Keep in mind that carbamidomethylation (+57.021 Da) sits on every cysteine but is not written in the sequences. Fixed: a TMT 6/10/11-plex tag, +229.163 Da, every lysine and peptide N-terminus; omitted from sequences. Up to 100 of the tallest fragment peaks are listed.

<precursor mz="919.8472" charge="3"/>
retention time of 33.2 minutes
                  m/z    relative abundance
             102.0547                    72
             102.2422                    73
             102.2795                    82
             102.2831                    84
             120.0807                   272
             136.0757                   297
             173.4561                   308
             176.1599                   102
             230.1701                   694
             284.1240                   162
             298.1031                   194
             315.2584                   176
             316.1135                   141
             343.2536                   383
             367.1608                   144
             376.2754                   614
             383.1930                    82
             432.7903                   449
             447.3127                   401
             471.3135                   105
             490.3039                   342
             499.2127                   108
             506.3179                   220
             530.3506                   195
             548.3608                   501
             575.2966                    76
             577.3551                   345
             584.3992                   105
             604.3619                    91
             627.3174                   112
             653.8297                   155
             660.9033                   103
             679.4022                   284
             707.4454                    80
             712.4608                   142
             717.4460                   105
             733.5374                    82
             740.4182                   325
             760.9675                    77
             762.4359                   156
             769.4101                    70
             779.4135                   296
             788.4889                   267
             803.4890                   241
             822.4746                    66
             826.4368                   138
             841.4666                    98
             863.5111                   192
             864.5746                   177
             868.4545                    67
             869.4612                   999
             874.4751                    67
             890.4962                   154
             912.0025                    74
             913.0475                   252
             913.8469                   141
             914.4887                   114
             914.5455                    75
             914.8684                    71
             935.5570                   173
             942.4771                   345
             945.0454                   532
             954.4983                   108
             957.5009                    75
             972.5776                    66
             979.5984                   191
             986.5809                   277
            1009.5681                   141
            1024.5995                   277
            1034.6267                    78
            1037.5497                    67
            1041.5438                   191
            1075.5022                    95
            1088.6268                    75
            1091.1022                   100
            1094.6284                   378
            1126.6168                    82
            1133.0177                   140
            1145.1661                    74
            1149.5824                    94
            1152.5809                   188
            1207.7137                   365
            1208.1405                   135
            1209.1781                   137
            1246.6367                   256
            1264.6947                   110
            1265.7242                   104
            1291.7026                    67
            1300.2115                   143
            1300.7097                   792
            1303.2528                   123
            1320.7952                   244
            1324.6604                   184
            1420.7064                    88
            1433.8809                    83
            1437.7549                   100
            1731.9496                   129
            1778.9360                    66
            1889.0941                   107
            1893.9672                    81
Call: LYAYEPADTALLLDN[+0.9840]MKK (high, 99%)
Mods: deamidation on N15 | Theoretical neutral mass: 2756.5279 Da | Error: -2.9 ppm | Cleavages seen: 15 of 17 | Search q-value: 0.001 | Measured neutral mass: 2756.520 Da
Fragment ions: 102.05 -> immonium E | 136.08 -> immonium Y | 230.17 -> tag ion | 284.12 -> internal PAD | 315.26 -> a1 | 343.25 -> b1 | 376.28 -> y1 | 432.79 -> y3++ | 490.30 -> y4++ | 506.32 -> b2 | 577.36 -> b3 | 604.36 -> y6++ | 660.90 -> y7++ | 717.45 -> y8++ | 733.54 -> y2 | 740.42 -> b4 | 803.49 -> y10++ | 841.47 -> a5 | 864.57 -> y3 | 869.46 -> b5 | 913.85 -> precursor-H2O+++ | 945.05 -> y13++ | 979.60 -> y4 | 1009.57 -> y14++ | 1037.55 -> b7 | 1091.10 -> y15++ | 1094.63 -> y5 | 1126.62 -> y16++ | 1152.58 -> b8 | 1207.71 -> y6 | 1208.14 -> y17++ | 1320.80 -> y7 | 1324.66 -> b10 | 1433.88 -> y8 | 1437.75 -> b11 | 1778.94 -> b14 | 1889.09 -> y13 | 1893.97 -> b15

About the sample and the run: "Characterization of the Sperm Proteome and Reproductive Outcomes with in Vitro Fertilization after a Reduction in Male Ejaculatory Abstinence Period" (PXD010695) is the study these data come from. Source organism: Homo sapiens. Conditions of this sample: material: sperm from semen; clinical group: normal. Digestion: trypsin. The instrument in this experiment was Orbitrap Fusion; ions were fragmented by HCD.